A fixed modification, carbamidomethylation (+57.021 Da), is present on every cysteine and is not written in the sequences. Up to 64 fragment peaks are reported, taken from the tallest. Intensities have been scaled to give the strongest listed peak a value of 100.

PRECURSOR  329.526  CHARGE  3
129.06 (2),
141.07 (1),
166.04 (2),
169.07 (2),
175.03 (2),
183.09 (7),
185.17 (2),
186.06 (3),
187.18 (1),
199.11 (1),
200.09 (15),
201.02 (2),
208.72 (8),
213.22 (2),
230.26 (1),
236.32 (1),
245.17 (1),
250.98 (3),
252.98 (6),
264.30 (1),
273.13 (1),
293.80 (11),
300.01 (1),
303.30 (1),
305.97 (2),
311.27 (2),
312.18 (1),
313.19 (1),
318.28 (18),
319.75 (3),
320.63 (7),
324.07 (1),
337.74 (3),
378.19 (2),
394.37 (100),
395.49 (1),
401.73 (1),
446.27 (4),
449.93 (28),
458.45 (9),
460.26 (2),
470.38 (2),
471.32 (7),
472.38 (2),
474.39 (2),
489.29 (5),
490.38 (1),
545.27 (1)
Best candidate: AQLEELKR, 99%
PTMs: none; Molecular formula: C42H75N13O14; Calculated mass: 985.5556 Da; Intensity explained: 50%; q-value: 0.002; Protein: Citrate synthase (HNR31_000537, A0A7V9Z4C9); Protein's organism: Thermaerobacillus caldiproteolyticus; Precursor neutral mass: 985.556 Da; Order taken from the database: L6-K7
Peaks accounted for: y6^2 (394.37), b2 (200.09), y7^2 (458.45), y3^2 (208.72), b2-NH3 (183.09), y5^2 (337.74), y1 (175.03)

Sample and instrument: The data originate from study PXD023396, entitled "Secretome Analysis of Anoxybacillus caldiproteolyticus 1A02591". Sample source (organism): Thermaerobacillus caldiproteolyticus. Recorded for this sample: strain: 1A02591; material: culture supernatant (secretome); medium: casein medium (0.3% casein, 0.2% yeast extract, artificial seawater, pH 7.5); time: 12 h growth at 55°C; extract: TCA/acetone precipitated proteins, trypsin digest; genome: JAEILW000000000. The proteins were cleaved with trypsin. Fragmentation: CID; instrument: LTQ Orbitrap Elite. Fragment masses are of low resolution, good to about 0.5 m/z.